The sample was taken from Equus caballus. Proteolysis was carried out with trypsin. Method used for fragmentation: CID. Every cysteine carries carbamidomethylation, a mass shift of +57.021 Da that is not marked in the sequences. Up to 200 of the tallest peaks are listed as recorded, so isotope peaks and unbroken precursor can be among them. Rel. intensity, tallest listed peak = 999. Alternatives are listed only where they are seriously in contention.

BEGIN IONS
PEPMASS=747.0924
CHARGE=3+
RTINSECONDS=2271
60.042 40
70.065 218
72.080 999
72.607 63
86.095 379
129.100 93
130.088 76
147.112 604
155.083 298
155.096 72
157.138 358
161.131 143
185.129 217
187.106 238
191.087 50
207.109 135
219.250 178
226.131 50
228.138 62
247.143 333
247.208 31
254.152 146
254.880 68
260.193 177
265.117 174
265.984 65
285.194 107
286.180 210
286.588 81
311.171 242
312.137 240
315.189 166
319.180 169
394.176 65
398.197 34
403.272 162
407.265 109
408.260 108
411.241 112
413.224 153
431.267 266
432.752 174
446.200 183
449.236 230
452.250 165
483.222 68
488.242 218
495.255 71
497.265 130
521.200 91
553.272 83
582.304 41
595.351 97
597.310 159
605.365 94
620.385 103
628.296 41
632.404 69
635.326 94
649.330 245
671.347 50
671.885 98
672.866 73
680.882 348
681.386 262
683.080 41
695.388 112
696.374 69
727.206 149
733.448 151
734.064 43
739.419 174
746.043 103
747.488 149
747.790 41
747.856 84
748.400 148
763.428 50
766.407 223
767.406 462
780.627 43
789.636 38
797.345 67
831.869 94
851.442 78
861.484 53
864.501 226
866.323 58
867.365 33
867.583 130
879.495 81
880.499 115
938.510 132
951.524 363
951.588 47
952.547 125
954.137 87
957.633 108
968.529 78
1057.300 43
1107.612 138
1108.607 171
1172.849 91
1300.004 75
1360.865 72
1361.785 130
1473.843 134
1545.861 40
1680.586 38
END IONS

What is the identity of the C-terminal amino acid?
Lysine, written K.

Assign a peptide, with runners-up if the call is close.
ALTYFVALPGVGVSMLNVFLK
Probability: 0.99

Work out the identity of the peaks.
- 147.112: y1
- 260.193: y2
- 407.265: y3
- 620.385: y5
- 733.448: y6
- 864.501: y7
- 432.752: y7^2
- 951.524: y8
- 1107.612: y10
- 680.882: y13^2
- 1473.843: y14
- 185.129: b2
- 286.180: b3
- 449.236: b4
- 695.388: b6
- 766.407: b7
- 879.495: b8
- 130.088: y1-NH3
- 671.885: y13-H2O^2
- 968.529: y18-H2O^2
- 861.484: b8-H2O
- 311.171: internal-PGVG
- 431.267: internal-FVAL
- 70.065: imm. P
- 72.080: imm. V
- 86.095: imm. L/I
- 681.386: y13^2 iso1
- 1108.607: y10 iso1

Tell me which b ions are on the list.
b2, b3, b4, b6, b7 and b8.

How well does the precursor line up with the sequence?
The calculated m/z equals 747.0902; accordingly, the error equals +3.0 ppm.

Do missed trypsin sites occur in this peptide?
Zero.